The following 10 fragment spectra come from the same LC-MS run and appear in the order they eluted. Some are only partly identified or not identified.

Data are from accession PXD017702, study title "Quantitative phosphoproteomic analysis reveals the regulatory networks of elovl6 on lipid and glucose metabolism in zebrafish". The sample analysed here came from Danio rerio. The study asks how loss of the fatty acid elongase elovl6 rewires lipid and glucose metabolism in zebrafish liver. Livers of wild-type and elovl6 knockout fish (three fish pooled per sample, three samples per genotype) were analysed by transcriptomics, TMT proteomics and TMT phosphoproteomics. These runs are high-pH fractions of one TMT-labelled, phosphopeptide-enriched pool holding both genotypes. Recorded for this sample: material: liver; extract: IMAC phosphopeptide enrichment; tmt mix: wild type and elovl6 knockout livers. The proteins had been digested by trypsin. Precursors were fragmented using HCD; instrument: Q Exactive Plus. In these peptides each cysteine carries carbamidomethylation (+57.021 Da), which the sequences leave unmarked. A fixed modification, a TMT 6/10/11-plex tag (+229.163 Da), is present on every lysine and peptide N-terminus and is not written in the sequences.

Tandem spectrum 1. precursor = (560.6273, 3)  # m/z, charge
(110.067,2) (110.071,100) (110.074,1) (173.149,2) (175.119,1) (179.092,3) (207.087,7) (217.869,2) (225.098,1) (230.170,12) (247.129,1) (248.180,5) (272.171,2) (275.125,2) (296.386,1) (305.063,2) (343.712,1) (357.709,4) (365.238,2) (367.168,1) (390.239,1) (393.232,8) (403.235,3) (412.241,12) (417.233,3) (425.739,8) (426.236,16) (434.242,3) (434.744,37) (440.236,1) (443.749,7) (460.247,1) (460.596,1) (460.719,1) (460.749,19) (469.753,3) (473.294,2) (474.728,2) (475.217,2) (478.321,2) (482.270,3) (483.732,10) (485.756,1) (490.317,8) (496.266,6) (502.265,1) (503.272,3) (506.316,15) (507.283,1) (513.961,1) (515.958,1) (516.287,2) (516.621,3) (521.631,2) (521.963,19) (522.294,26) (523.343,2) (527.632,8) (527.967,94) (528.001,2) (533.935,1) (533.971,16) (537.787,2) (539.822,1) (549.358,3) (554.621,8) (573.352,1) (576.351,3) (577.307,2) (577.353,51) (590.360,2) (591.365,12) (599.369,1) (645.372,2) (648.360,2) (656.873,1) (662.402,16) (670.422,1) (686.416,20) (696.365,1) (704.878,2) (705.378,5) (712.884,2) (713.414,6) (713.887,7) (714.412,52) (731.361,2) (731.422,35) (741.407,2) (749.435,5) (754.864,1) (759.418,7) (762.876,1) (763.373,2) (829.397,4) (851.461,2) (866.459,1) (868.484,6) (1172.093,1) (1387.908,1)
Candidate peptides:
1. NALWHT[Phospho]GNTK (confidence 0.80)
2. another sequence or form (confidence 0.20)
Assignments: 110.07 Imm-H, 230.17 intact tag, 417.23 b5-H2O²⁺, 426.24 b5²⁺, 434.74 y6-H3PO4²⁺, 474.73 y6-H2O²⁺, 475.22 y6-NH3²⁺, 483.73 y6²⁺, 496.27 b7-H3PO4²⁺, 527.97 p-H3PO4³⁺, 554.62 p-H2O³⁺, 573.35 y3-H2O, 591.37 y3, 686.42 a4, 714.41 b4, 731.42 y5-H3PO4, 829.40 y5, 851.46 b5, 868.48 y6-H3PO4

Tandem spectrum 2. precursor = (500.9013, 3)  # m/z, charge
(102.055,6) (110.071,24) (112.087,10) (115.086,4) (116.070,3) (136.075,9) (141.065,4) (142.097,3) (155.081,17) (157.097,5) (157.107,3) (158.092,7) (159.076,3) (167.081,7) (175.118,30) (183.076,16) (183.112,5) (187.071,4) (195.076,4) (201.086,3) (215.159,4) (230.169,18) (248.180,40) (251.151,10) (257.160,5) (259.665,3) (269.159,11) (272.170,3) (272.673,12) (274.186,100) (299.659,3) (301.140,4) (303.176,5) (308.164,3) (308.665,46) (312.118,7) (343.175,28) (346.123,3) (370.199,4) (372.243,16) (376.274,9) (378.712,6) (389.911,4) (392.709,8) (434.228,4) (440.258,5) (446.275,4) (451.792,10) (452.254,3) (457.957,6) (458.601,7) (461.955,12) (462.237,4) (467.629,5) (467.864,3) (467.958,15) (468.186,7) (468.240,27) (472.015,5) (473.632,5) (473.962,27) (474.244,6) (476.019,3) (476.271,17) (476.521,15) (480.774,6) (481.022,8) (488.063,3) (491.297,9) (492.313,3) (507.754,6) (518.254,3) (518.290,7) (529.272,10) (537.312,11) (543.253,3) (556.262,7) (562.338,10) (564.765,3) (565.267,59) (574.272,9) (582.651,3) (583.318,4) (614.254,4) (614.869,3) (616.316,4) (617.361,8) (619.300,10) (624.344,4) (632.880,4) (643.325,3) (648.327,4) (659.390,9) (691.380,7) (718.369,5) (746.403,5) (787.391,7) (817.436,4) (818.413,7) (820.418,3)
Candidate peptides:
1. RDDS[Phospho]VTEDVR (confidence 0.99)
Calculated mass: 1499.6820 Da | Explained intensity: 42% | Backbone bonds with an ion: 7 of 9 | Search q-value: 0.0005 | From protein: Neurobeachin-like protein 2 (nbeal2, E7FAW3)
Assignments: 102.06 Imm-E, 112.09 Imm-R-NH3, 157.11 y1-H2O, 158.09 y1-NH3, 175.12 y1, 230.17 intact tag, 251.15 b2²⁺, 257.16 y2-NH3, 274.19 y2, 299.66 b3-H2O²⁺, 308.67 b3²⁺, 343.18 b4-H3PO4²⁺, 346.12 int(TED), 392.71 b5-H3PO4²⁺, 468.24 p-H3PO4³⁺, 507.75 b7-H3PO4²⁺, 518.25 y4, 565.27 b8-H3PO4²⁺, 614.25 b8²⁺, 616.32 b3, 619.30 y5, 718.37 y6, 787.39 y7-H3PO4

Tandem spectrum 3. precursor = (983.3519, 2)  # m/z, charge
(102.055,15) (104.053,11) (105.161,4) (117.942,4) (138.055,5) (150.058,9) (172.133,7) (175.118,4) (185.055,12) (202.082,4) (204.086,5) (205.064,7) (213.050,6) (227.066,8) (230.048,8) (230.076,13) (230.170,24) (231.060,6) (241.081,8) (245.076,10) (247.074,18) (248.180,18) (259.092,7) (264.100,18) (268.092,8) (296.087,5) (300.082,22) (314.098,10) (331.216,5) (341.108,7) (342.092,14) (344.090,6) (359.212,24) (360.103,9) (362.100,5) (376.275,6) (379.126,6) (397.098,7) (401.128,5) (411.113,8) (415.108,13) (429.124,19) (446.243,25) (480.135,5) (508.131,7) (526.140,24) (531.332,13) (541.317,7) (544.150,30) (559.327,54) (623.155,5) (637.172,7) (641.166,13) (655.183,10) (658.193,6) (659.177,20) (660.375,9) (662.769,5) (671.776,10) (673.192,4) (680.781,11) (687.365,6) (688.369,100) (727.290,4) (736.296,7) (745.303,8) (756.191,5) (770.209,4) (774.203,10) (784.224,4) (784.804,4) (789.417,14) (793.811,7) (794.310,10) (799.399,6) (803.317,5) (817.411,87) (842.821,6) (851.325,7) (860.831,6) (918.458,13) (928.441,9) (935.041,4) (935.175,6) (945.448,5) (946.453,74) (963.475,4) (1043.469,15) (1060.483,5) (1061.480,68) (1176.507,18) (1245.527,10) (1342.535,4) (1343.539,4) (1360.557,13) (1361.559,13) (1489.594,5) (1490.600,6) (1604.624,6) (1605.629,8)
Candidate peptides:
1. ESLEEEDDS[Phospho]DEDNM (confidence 0.99)
Calculated mass: 1964.6921 Da | Explained intensity: 62% | Backbone bonds with an ion: 11 of 13 | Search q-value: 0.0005 | From protein: Proteasome subunit alpha type (psma3, Q4V918)
Assignments: 102.06 Imm-E, 104.05 Imm-M, 150.06 y1, 202.08 int(DN-CO), 227.07 int(ED-H2O), 230.08 int(DN), 230.17 intact tag, 231.06 int(DD), 241.08 int(EE-H2O), 245.08 int(ED), 247.07 y2-NH3, 259.09 int(EE), 264.10 y2, 331.22 a1, 342.09 int(EDD-H2O), 359.21 b1, 360.10 int(EDD), 362.10 y3-NH3, 379.13 y3, 446.24 b2, 531.33 a3, 541.32 b3-H2O, 559.33 b3, 660.38 a4, 688.37 b4, 789.42 a5, 799.40 b5-H2O, 817.41 b5, 918.46 a6, 928.44 b6-H2O, 946.45 b6, 1043.47 b7-H2O, 1061.48 b7, 1176.51 b8, 1245.53 b9-H3PO4, 1360.56 b10-H3PO4, 1361.56 b10-H3PO4 isotope, 1489.59 b11-H3PO4, 1490.60 b11-H3PO4 isotope, 1604.62 b12-H3PO4, 1605.63 b12-H3PO4 isotope

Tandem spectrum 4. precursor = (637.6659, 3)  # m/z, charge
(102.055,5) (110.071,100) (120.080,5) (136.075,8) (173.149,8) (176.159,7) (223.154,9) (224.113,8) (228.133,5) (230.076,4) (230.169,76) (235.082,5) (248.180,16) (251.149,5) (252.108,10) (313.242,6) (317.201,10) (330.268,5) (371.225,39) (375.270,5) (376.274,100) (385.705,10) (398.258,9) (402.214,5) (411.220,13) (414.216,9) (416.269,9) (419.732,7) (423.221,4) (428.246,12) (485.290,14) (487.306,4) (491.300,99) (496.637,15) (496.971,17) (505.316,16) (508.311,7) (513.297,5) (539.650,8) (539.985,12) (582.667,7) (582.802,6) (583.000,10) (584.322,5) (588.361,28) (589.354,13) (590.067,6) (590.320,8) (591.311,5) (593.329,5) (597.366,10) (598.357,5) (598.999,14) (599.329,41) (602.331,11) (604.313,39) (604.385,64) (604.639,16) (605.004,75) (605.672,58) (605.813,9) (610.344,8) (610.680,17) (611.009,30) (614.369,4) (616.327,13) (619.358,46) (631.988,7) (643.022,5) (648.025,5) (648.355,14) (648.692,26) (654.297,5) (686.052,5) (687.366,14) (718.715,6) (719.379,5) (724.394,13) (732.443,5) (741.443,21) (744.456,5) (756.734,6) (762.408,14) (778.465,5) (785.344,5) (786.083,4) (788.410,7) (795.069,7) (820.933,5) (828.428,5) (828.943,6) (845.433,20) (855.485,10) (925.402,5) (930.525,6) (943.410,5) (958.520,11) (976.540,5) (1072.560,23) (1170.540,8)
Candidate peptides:
1. SVS[Phospho]MATGLNHIDK (confidence 0.99)
Calculated mass: 1909.9738 Da | Explained intensity: 52% | Backbone bonds with an ion: 10 of 12 | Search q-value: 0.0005 | From protein: BAR/IMD domain-containing adapter protein 2-like 1 (baiap2l1b, A0A8M3AYE5)
Assignments: 110.07 Imm-H, 223.15 int(HI-CO), 224.11 int(NH-CO), 228.13 int(LN), 230.17 intact tag, 251.15 int(HI), 252.11 int(NH), 317.20 b1, 371.23 y4²⁺, 376.27 y1, 398.26 b2-H2O, 416.27 b2, 419.73 y5-NH3²⁺, 428.25 y5²⁺, 485.29 b3-H3PO4, 491.30 y2, 513.30 y7²⁺, 604.39 y3, 605.00 p-H3PO4³⁺, 616.33 b4-H3PO4, 631.99 p-NH3³⁺, 654.30 b10²⁺, 687.37 b5-H3PO4, 741.44 y4, 785.34 b5, 788.41 b6-H3PO4, 845.43 b7-H3PO4, 855.49 y5, 925.40 b7-H2O, 943.41 b7, 958.52 b8-H3PO4, 1072.56 b9-H3PO4, 1170.54 b9

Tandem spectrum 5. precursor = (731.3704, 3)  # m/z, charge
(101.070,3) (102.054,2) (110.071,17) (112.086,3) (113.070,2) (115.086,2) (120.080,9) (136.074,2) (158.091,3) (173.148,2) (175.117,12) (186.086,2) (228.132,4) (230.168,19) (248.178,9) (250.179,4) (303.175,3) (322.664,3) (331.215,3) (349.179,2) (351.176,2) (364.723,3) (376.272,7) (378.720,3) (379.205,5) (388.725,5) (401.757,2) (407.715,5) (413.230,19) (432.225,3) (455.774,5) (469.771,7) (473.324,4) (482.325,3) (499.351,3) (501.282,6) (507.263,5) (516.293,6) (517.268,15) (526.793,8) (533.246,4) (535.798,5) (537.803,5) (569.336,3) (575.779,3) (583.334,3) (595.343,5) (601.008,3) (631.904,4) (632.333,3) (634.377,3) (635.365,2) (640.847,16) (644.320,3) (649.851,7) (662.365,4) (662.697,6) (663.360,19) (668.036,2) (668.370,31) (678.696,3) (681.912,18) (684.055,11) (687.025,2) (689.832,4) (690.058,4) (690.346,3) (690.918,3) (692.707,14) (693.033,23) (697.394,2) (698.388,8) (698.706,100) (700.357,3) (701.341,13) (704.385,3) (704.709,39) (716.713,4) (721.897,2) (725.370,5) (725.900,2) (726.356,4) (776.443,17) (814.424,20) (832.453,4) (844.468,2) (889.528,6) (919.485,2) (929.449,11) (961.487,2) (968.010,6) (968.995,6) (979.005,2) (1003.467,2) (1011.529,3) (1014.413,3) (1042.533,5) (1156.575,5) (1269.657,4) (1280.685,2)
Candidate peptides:
1. LRPCS[Phospho]LNLDLGHQGFR (confidence 0.99)
Calculated mass: 2191.0924 Da | Explained intensity: 46% | Backbone bonds with an ion: 12 of 15 | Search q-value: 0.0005 | From protein: Rho GTPase-activating protein 31 (arhgap31, E9QGF9)
Assignments: 101.07 Imm-Q, 110.07 Imm-H, 112.09 Imm-R-NH3, 120.08 Imm-F, 158.09 y1-NH3, 175.12 y1, 186.09 int(QG), 228.13 int(LN), 230.17 intact tag, 250.18 b2²⁺, 322.66 y5²⁺, 351.18 y6²⁺, 378.72 b4²⁺, 379.21 y3, 407.72 y7²⁺, 413.23 b5-H3PO4²⁺, 469.77 b6-H3PO4²⁺, 482.33 b2-NH3, 499.35 b2, 507.26 y4, 526.79 b7-H3PO4²⁺, 575.78 b7²⁺, 583.33 b8-H3PO4²⁺, 640.85 b9-H3PO4²⁺, 644.32 y5, 689.83 b9²⁺, 697.39 b10-H3PO4²⁺, 698.71 p-H3PO4³⁺, 701.34 y6, 725.90 b11-H3PO4²⁺, 814.42 y7, 929.45 y8, 1042.53 y9, 1156.58 y10, 1269.66 y11, 1280.69 b9-H3PO4

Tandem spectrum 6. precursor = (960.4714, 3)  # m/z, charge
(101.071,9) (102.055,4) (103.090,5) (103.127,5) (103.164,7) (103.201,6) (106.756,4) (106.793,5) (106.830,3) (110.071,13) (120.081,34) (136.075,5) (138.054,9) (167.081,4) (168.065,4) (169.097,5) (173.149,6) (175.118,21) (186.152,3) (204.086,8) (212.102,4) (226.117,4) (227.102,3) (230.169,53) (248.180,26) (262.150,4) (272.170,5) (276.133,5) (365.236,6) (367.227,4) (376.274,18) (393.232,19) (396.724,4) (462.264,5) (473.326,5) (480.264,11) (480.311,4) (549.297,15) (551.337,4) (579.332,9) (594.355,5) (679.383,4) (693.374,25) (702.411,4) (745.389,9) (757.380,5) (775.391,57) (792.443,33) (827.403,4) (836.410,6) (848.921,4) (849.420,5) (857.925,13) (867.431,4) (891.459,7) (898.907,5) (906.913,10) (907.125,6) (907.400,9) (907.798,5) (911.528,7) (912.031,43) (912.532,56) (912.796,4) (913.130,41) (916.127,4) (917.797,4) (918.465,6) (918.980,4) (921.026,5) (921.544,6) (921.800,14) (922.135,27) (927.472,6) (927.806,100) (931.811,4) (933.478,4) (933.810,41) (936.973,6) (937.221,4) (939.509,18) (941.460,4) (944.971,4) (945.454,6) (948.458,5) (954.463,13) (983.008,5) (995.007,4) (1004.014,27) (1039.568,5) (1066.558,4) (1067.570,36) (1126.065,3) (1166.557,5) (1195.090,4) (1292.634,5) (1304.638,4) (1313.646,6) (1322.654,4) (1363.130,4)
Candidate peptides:
1. YSVNVFQPPFQSGRTS[Phospho]PESSLSR (confidence 0.95)
Calculated mass: 2878.3854 Da | Explained intensity: 50% | Backbone bonds with an ion: 13 of 22 | From protein: ubiquitinyl hydrolase 1 (usp19, A0A8M2B997)
Assignments: 101.07 Imm-Q, 102.06 Imm-E, 120.08 Imm-F, 136.08 Imm-Y, 175.12 y1, 226.12 int(QP), 227.10 int(PE), 230.17 intact tag, 262.15 y2, 276.13 int(FQ), 365.24 a1, 393.23 b1, 462.26 y4, 480.26 b2, 549.30 y5, 551.34 a3, 579.33 b3, 693.37 b4, 757.38 y7-H2O, 775.39 y7, 792.44 b5, 857.93 y16-H3PO4²⁺, 906.91 y16²⁺, 918.98 b14²⁺, 927.81 p-H3PO4³⁺, 939.51 b6, 945.45 y9-H3PO4, 954.46 p-H2O³⁺, 1004.01 b16-H3PO4²⁺, 1039.57 a7, 1067.57 b7, 1195.09 y22-H3PO4²⁺

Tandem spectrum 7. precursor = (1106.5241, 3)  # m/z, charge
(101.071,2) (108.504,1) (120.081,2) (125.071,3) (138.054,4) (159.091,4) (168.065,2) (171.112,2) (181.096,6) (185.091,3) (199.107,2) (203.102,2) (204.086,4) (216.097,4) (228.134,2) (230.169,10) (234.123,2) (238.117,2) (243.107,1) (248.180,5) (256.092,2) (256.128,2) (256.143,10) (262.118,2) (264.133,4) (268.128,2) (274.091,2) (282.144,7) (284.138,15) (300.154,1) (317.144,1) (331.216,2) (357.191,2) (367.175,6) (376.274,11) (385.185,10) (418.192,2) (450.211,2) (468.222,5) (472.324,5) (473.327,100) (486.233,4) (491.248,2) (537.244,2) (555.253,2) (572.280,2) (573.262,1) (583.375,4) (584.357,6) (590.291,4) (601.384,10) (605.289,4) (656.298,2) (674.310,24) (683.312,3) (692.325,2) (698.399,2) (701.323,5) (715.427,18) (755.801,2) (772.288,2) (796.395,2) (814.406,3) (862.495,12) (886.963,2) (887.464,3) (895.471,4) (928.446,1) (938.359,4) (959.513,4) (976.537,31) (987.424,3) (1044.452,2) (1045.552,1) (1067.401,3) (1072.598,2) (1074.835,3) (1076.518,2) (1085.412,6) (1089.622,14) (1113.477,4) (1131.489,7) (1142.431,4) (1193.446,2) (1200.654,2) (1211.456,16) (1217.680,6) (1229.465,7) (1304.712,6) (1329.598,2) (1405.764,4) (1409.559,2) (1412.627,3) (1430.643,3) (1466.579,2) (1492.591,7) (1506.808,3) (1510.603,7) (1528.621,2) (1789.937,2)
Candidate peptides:
1. TCNS[Phospho]PSEGSPTTPWTTSQINFNQPK (confidence 0.98)
Calculated mass: 3316.5477 Da | Explained intensity: 82% | Backbone bonds with an ion: 19 of 24 | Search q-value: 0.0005 | From protein: Cysteine-rich protein 3 (crip3, A0A8M9P9H3)
Assignments: 101.07 Imm-Q, 120.08 Imm-F, 159.09 Imm-W, 171.11 int(PT-CO), 181.10 int(PT-H2O), 185.09 int(PS), 199.11 int(PT), 203.10 int(TT), 216.10 int(SQ), 228.13 int(IN), 230.17 intact tag, 234.12 int(NF-CO), 243.11 int(NQ), 256.14 int(PW-CO), 262.12 int(NF), 282.14 int(PTT-H2O), 284.14 int(PW), 300.15 int(PTT), 317.14 int(TSQ), 331.22 b1, 367.18 int(TPW-H2O), 376.27 y1, 385.19 int(TPW), 418.19 int(TTSQ), 473.33 y2, 486.23 int(TTPW), 491.25 b2, 573.26 int(PWTTS), 583.38 y3-H2O, 584.36 y3-NH3, 601.38 y3, 605.29 b3, 674.31 b4-H3PO4, 698.40 y4-NH3, 701.32 int(PWTTSQ), 715.43 y4, 772.29 b4, 862.50 y5, 886.96 y13-NH3²⁺, 887.46 y13-NH3²⁺ isotope, 895.47 y13²⁺, 938.36 b6-H2O, 959.51 y6-NH3, 976.54 y6, 1044.45 b8-H3PO4, 1067.40 b7-H2O, 1072.60 y7-NH3, 1085.41 b7, 1089.62 y7, 1131.49 b9-H3PO4, 1142.43 b8, 1200.65 y8-NH3, 1211.46 b9-H2O, 1217.68 y8, 1229.47 b9, 1304.71 y9, 1329.60 b11-H3PO4, 1405.76 y10, 1409.56 b11-H2O, 1430.64 b12-H3PO4, 1506.81 y11, 1510.60 b12-H2O, 1528.62 b12, 1789.94 y13

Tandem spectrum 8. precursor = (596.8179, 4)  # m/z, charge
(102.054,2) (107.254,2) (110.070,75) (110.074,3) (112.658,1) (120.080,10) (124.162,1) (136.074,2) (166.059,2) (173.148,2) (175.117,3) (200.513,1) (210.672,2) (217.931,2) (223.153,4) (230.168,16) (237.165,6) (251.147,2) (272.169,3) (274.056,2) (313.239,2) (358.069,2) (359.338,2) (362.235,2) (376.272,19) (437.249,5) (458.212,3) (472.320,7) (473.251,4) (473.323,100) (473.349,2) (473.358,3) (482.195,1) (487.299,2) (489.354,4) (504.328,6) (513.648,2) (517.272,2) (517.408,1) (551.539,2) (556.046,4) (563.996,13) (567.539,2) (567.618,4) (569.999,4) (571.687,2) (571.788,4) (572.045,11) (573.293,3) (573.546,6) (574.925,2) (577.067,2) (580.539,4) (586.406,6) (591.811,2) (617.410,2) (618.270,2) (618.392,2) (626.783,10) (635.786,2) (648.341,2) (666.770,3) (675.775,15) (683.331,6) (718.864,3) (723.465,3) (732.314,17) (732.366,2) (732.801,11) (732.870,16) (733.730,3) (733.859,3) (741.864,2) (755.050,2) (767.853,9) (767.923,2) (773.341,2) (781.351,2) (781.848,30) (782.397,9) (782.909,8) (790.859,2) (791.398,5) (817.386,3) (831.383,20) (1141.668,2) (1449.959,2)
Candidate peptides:
1. NEFRS[Phospho]YEDLVVHIPK (confidence 0.98)
Calculated mass: 2383.2343 Da | Explained intensity: 62% | Backbone bonds with an ion: 8 of 14 | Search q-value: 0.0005 | From protein: StAR-related lipid transfer protein 13 (stard13b, E7F8B8)
Assignments: 102.05 Imm-E, 110.07 Imm-H, 120.08 Imm-F, 136.07 Imm-Y, 223.15 int(HI-CO), 230.17 intact tag, 237.17 y2²⁺, 251.15 int(HI), 362.24 y4²⁺, 376.27 y1, 473.25 b2, 473.32 y2, 586.41 y3, 626.78 b8-H3PO4²⁺, 666.77 b8-H2O²⁺, 675.78 b8²⁺, 683.33 b9-H3PO4²⁺, 723.47 y4, 732.31 b9²⁺, 773.34 b10-NH3²⁺, 781.85 b10²⁺, 782.40 b11-H3PO4²⁺, 831.38 b11²⁺

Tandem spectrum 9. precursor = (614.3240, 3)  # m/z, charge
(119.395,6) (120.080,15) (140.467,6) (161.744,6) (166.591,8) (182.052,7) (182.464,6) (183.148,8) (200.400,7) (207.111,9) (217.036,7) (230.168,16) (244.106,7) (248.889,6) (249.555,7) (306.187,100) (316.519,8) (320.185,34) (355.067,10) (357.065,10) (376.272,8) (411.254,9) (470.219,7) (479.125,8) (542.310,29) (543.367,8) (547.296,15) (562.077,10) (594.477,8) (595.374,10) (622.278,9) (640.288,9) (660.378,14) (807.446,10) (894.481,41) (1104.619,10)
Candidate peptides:
1. S[Phospho]VGSPPISFLQRPF (confidence 0.45)
2. SVGS[Phospho]PPISFLQRPF (confidence 0.45)
From protein: RNA polymerase I-specific transcription initiation factor RRN3 (rrn3, A0A0R4ICI5)
Assignments, assuming the first: 120.08 Imm-F, 230.17 intact tag, 542.31 b4-H3PO4, 547.30 y4, 622.28 b4-H2O, 640.29 b4, 660.38 y5, 807.45 y6, 894.48 y7, 1104.62 y9

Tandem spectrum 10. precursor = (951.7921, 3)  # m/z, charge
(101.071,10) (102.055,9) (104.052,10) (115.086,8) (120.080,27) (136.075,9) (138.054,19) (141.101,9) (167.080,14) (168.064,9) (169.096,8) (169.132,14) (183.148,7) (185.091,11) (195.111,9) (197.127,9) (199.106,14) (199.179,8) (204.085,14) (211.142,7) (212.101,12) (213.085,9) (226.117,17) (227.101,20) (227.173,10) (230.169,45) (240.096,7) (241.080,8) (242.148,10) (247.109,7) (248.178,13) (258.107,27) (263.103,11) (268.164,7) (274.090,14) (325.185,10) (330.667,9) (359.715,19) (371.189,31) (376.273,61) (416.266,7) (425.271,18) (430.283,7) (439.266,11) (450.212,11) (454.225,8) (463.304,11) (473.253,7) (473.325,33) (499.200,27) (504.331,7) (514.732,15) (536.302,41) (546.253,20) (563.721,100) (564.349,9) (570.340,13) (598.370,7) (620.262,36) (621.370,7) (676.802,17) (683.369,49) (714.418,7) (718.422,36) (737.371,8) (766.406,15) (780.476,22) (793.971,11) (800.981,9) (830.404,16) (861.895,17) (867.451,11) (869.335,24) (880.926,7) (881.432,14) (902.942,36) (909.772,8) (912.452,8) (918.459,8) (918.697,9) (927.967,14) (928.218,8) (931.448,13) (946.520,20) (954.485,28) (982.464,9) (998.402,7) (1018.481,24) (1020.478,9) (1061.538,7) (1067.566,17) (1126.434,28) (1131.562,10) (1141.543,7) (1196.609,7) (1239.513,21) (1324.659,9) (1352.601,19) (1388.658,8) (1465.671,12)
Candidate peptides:
1. SCS[Phospho]PQQELLLQELSTM[Oxidation]FCK (confidence 0.90)
2. S[Phospho]CSPQQELLLQELSTM[Oxidation]FCK (confidence 0.10)
Calculated mass: 2852.3565 Da | Explained intensity: 36% | Backbone bonds with an ion: 12 of 18 | From protein: Arf-GAP with Rho-GAP domain, ANK repeat and PH domain-containing protein 3 isoform X1 (arap3, A0AC58H7L2)
Assignments, assuming the first: 101.07 Imm-Q, 102.06 Imm-E, 104.05 Imm-M, 120.08 Imm-F, 230.17 intact tag, 371.19 int(QEL), 376.27 y1, 536.30 y2, 546.25 b3-H3PO4, 683.37 y3, 766.41 y4-CH4SO, 830.40 y4, 867.45 y5-CH4SO, 869.34 b5, 931.45 y5, 954.49 y6-CH4SO, 1018.48 y6, 1067.57 y7-CH4SO, 1126.43 b7, 1131.56 y7, 1141.54 b8-H3PO4, 1196.61 y8-CH4SO, 1239.51 b8, 1324.66 y9-CH4SO, 1352.60 b9, 1388.66 y9, 1465.67 b10